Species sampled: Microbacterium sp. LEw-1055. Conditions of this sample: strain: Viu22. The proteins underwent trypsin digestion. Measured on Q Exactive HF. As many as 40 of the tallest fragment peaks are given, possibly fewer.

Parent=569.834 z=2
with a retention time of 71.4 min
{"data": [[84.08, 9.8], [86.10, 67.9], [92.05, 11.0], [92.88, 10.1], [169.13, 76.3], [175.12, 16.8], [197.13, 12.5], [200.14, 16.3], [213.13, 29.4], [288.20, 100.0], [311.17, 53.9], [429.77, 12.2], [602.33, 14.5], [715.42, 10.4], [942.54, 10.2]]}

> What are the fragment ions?
86.10 = imm(L/I), 169.13 = a2, 175.12 = y1, 197.13 = b2, 288.20 = y2, 311.17 = b3, 602.33 = y6, 942.54 = y9

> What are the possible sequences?
PVNLLGAADIR (prob. 0.99)

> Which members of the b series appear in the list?
b2 and b3.

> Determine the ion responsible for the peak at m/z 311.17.
m/z 311.17 is due to b3, that is, the first 3 residues (PVN), charge 1+.

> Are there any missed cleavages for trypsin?
No, none.